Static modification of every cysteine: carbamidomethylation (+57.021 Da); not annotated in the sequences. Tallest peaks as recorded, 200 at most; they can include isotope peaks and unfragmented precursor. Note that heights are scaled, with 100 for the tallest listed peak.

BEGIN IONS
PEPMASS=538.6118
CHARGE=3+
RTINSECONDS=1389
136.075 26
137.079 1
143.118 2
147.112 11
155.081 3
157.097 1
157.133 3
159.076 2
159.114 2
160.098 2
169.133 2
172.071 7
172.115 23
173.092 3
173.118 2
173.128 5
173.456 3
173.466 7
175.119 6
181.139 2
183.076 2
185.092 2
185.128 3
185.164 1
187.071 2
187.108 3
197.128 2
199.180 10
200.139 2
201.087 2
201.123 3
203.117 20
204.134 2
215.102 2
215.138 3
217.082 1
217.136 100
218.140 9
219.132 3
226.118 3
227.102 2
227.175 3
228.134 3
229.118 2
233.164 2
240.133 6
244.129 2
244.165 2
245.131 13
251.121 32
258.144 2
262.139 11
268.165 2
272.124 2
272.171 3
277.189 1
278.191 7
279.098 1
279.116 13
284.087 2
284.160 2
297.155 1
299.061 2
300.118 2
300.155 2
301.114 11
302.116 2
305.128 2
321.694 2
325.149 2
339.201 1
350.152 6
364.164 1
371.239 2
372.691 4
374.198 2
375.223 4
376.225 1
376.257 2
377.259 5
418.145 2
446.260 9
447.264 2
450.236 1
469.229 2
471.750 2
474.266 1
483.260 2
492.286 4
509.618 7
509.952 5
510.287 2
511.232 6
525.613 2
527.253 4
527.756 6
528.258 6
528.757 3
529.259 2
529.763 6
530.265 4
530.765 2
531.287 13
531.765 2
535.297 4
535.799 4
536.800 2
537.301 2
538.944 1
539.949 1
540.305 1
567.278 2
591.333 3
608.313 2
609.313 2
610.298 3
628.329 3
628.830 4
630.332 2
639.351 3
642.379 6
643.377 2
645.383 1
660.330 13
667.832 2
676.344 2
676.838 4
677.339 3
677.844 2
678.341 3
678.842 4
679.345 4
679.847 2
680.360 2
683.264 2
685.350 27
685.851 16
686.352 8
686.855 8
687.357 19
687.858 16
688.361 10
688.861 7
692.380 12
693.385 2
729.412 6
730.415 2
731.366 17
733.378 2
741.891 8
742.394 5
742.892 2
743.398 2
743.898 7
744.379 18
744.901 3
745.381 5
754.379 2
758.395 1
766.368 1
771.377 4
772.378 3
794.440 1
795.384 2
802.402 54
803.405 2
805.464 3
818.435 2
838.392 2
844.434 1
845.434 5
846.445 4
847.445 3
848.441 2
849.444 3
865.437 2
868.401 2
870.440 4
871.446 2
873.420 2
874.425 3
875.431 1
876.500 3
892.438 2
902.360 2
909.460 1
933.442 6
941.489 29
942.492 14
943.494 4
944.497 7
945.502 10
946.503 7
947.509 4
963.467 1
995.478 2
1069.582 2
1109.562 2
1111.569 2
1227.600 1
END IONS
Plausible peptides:
1. MINGEKPDSPVALDK, probability 99%
Mods: none | Chemical formula: C69H116N18O24S | Mass error: +0.3 ppm | Explained intensity: 33% | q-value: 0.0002 | Neutral mass: 1612.814 Da | Stretches of unproven order: G4-E5, P10-V11
Peak assignments: 147.112 is y1; 217.136 is a2; 218.140 is a2 isotope; 244.129 is y2-H2O; 245.131 is b2; 262.139 is y2; 268.165 is internal PVA; 284.160 is internal SPV; 300.118 is internal PDS; 300.155 is internal ALD; 301.114 is internal NGE; 302.116 is internal NGE isotope; 321.694 is y6++; 375.223 is y3; 376.225 is y3 isotope; 446.260 is y4; 447.264 is y4 isotope; 535.297 is y10++; 535.799 is y10++ isotope; 567.278 is internal PDSPVA; 628.329 is y12++; 628.830 is y12++ isotope; 642.379 is y6; 643.377 is y6 isotope; 676.344 is y13-H2O++; 685.350 is y13++; 685.851 is y13++ isotope; 686.352 is y13++ 2nd isotope; 686.855 is y13++ 3rd isotope; 729.412 is y7; 730.415 is y7 isotope; 733.378 is y14-NH3++; 741.891 is y14++; 742.394 is y14++ isotope; 742.892 is y14++ 2nd isotope; 743.398 is y14++ 3rd isotope; 844.434 is y8; 941.489 is y9; 942.492 is y9 isotope; 943.494 is y9 2nd isotope; 1069.582 is y10

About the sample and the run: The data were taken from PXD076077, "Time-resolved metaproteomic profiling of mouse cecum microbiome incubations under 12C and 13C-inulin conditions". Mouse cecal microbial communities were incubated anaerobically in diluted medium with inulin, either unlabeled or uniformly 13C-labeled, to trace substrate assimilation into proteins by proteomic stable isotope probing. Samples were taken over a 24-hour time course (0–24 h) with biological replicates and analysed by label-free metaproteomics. Protease: trypsin. The measurements used Orbitrap Fusion as the mass spectrometer and HCD for fragmentation.